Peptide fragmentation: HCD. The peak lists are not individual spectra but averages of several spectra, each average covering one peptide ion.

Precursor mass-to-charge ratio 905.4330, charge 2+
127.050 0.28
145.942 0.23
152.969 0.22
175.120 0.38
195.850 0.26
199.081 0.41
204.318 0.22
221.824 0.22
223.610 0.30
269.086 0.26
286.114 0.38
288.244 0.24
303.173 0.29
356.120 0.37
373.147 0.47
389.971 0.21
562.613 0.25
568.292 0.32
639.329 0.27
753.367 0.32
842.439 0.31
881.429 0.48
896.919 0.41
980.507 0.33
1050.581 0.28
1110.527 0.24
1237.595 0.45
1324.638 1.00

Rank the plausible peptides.
  (cam)-NNSLSQEVQNAQHQR [secure]

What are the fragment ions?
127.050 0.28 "?"
145.942 0.23 "?"
152.969 0.22 "?"
175.120 0.38 "y1"
195.850 0.26 "?"
199.081 0.41 "?"
204.318 0.22 "?"
221.824 0.22 "?"
223.610 0.30 "?"
269.086 0.26 "b2-NH3"
286.114 0.38 "b2"
288.244 0.24 "?"
303.173 0.29 "y2"
356.120 0.37 "b3-NH3"
373.147 0.47 "b3"
389.971 0.21 "?"
562.613 0.25 "?"
568.292 0.32 "y4"
639.329 0.27 "y5"
753.367 0.32 "y6"
842.439 0.31 "?"
881.429 0.48 "y7"
896.919 0.41 "precursor-NH3++"
980.507 0.33 "y8"
1050.581 0.28 "?"
1110.527 0.24 "?"
1237.595 0.45 "y10"
1324.638 1.00 "y11"